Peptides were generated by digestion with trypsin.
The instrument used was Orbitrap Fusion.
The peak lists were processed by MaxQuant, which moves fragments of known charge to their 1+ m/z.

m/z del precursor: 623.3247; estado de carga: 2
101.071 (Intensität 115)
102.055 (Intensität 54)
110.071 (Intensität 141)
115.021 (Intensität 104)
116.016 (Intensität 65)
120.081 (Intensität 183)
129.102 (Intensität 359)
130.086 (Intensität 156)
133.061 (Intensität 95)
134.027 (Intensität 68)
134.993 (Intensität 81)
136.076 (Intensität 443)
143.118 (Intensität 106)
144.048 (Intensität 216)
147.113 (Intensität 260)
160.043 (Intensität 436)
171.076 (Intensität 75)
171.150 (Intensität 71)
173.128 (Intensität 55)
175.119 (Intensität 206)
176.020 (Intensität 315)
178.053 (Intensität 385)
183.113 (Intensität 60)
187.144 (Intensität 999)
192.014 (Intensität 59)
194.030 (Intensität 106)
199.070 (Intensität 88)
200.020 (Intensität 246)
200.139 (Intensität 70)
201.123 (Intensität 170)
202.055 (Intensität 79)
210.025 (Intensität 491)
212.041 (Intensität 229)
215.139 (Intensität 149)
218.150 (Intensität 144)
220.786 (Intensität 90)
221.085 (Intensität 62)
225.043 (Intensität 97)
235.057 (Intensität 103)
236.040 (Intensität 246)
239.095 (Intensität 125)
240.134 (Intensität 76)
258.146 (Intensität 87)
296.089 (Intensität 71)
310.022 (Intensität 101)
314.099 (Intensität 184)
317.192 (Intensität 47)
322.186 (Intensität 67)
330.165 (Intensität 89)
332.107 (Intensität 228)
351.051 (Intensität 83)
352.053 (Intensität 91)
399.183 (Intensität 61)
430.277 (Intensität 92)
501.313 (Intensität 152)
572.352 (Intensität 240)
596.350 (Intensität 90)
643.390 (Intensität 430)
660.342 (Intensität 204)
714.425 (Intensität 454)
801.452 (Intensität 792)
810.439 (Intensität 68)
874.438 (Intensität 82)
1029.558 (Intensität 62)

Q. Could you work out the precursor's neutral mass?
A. Result 1244.635 Da; calc: (m/z − 1.00728) × 2.

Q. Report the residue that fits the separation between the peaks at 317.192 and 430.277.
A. Difference 113.085, in line with leucine or isoleucine (L/I) (residue mass 113.084).

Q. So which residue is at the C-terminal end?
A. Arginine (R).

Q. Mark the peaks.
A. 175.119 [y1 +R] | 317.192 [y3 +AA] | 430.277 [y4 +L] | 501.313 [y5 +A] | 572.352 [y6 +A] | 643.390 [y7 +A] | 714.425 [y8 +A] | 801.452 [y9 +S] | 1029.558 [y11 +DL] | 332.107 [b3 +ESD] | 199.070 [b2-H2O] | 314.099 [b3-H2O] | 102.055 [a1]

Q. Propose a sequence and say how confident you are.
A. ESDLSAAAALAAR
Match confidence: high
Alternatives: none